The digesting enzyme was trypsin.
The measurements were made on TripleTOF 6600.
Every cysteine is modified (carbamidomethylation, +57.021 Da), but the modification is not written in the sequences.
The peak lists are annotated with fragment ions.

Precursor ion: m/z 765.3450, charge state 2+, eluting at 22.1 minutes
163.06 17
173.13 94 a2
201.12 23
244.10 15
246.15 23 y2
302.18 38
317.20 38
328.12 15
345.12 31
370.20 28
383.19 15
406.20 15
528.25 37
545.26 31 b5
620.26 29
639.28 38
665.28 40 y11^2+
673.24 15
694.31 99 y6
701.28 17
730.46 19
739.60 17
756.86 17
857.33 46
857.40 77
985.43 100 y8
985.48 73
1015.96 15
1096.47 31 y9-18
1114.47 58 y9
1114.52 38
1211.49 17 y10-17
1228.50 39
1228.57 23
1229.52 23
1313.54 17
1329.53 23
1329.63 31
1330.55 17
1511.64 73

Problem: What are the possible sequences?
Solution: SLTNEQYDDFAAR
Confidence: secure, 99%

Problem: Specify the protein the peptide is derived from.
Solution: Phospholipid-transporting ATPase (T265_02637, A0A075A630), residues 756 to 768 (not unique: other genes encoding it, 1).

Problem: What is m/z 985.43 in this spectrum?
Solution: The ion observed at m/z 985.43 is y8. It represents the last 8 residues (QYDDFAAR), charge 1+.

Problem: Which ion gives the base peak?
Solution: Peak m/z 985.43 -> y8: the last 8 residues (QYDDFAAR), charge 1+.